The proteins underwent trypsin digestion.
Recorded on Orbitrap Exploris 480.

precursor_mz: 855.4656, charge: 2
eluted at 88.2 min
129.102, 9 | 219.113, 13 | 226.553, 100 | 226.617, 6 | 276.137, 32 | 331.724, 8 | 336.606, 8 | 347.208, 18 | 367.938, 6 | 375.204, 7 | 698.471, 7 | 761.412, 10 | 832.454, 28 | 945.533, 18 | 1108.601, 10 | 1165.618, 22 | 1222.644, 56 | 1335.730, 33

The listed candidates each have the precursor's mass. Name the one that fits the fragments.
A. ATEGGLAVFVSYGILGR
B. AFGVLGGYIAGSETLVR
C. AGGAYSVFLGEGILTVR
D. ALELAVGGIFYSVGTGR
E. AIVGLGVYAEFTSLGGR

The answer is B. Match counts for b and y ions: 0 for A, 10 for B, 0 for C, 0 for D and 0 for E.

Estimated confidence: 99%
Labelled peaks:
- b2, 219.113
- b3, 276.137
- a4, 347.208
- b4, 375.204
- y7, 761.412
- y8, 832.454
- y9, 945.533
- y10, 1108.601
- y11, 1165.618
- y12, 1222.644
- y13, 1335.730